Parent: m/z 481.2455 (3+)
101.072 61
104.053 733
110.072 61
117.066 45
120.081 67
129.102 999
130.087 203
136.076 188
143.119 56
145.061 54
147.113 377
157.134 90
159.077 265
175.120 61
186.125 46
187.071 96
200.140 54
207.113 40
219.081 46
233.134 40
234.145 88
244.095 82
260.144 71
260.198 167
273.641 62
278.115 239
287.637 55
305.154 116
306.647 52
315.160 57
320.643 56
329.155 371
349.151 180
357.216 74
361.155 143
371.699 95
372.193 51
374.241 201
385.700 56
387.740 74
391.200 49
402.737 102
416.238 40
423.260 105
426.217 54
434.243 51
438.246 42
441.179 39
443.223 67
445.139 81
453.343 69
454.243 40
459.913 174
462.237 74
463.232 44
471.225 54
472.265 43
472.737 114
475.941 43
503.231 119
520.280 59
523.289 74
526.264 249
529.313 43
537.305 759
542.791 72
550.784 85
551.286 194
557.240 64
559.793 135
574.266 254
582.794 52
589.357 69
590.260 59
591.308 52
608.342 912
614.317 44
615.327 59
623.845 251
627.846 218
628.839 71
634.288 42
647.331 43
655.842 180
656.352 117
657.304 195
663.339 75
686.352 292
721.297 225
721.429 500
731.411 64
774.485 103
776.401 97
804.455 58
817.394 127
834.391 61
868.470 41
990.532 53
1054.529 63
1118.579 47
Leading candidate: MKQDAM(ox)LAYNLK (confidence 0.99)
Modified residues: oxidation on M6
Elemental formula: C62H104N16O19S2
Theoretical neutral mass: 1440.7105 Da
Error: +2.9 ppm
Matched intensity: 63%
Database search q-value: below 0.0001
From protein: Large ribosomal subunit protein uL11 (rpl11, P62445)
Protein positions: 109-120
Order taken from the database: none
Assigned peaks: 147.113 -> y1, 260.198 -> y2, 374.241 -> y3, 537.305 -> y4, 608.342 -> y5, 721.429 -> y6, 868.470 -> y7, 1054.529 -> y9, 655.842 -> y11 2+, 260.144 -> b2, 503.231 -> b4, 574.266 -> b5, 287.637 -> b5 2+, 721.297 -> b6, 361.155 -> b6 2+, 834.391 -> b7, 129.102 -> y1-H2O, 130.087 -> y1-NH3, 357.216 -> y3-NH3, 520.280 -> y4-NH3, 426.217 -> y7-NH3 2+, 990.532 -> y9-CH4SO, 582.794 -> y10-H2O 2+, 623.845 -> y11-CH4SO 2+, 647.331 -> y11-NH3 2+, 557.240 -> b5-NH3, 657.304 -> b6-CH4SO, 459.913 -> prec-CH4SO 3+, 159.077 -> int(DA-CO), 187.071 -> int(DA), 219.081 -> int(AM(ox)), 244.095 -> int(QD), 278.115 -> int(YN), 349.151 -> int(AYN), 391.200 -> int(YNL), 443.223 -> int(KQDA), 462.237 -> int(LAYN), 101.072 -> imm Q, 104.053 -> imm M, 136.076 -> imm Y

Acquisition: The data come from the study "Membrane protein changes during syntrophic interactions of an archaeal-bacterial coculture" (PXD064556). Species listed for the study: Nitratidesulfovibrio vulgaris str. Hildenborough and Methanococcus maripaludis S2. Experimental condition: treatment: monoculture; material: whole cells; medium: CCMA medium, anaerobic, 37 °C; time: stationary phase. Digestion: trypsin. These are HCD spectra acquired on Orbitrap Exploris 480.